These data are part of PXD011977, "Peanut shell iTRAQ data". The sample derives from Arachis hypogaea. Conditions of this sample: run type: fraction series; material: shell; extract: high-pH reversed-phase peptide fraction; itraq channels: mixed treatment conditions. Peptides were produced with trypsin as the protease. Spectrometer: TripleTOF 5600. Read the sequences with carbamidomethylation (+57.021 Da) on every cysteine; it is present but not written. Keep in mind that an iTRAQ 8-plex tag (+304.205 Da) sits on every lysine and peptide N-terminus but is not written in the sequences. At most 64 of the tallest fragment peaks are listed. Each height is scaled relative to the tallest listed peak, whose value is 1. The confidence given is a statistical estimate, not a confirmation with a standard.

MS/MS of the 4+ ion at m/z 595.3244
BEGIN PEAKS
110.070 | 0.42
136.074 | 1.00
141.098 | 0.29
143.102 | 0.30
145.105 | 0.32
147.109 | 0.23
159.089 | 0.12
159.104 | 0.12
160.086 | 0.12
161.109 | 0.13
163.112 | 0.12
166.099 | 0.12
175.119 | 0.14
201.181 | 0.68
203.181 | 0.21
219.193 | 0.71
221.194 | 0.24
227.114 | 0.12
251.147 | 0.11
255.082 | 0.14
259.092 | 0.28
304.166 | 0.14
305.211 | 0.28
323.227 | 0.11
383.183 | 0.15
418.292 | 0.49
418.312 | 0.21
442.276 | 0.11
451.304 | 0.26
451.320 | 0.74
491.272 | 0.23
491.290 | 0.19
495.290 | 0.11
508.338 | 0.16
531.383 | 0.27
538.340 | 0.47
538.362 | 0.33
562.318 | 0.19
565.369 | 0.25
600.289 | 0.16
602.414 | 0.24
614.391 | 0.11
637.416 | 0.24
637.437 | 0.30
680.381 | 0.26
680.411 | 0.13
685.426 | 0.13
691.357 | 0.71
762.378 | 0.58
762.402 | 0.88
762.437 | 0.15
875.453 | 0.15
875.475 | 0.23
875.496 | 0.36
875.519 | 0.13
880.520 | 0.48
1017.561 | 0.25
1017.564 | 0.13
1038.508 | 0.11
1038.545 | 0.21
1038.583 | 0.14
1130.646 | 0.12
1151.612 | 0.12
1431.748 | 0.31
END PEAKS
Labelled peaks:
451.32 y1
508.34 y2
565.37 y3
680.38 y4
418.29 b1
531.38 b2
602.41 b3
880.52 b5
1017.56 b6
1130.65 b7
1431.75 b10
110.07 imm(H)
136.07 imm(Y)
305.21 whole tag
Peptide call: LIAYDHLEGDPGLDGGK
Posterior probability: 0.99
Molecular formula: C92[13C]14H168N26[15N]2O33
Calculated monoisotopic mass: 2377.2739 Da
Mass error: -2.3 ppm
Bond coverage: 11 of 16
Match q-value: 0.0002
Measured neutral mass: 2377.268 Da
Residues the ladder does not order: Y4-D5, E8-D10, P11-L13